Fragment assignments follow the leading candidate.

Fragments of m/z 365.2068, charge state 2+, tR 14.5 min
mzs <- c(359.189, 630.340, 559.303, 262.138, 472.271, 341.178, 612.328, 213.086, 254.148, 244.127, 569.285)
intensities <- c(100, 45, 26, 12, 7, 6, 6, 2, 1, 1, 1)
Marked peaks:
262.138: y2
359.189: y3
472.271: y4
559.303: y5
630.340: y6
244.127: y2-H2O
341.178: y3-H2O
612.328: y6-H2O
213.086: internal PD
Match: VASIPDK - confident
Calculated monoisotopic mass: 728.4069 Da
Share of listed intensity explained: 99%
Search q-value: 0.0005

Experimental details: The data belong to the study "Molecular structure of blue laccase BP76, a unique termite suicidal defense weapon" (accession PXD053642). This sample is of Neocapritermes taracua origin. Purified BP76 reduced with TCEP, alkylated with chloroacetamide, digested with LysC then trypsin; nanoLC on C18 (5–35% ACN, 35 min) coupled to timsTOF SCP, positive-mode DDA PASEF. Conditions of this sample: material: purified blue laccase BP76 protein; extract: LysC and trypsin digest. Proteins were proteolysed with trypsin. Analysis was carried out on timsTOF SCP.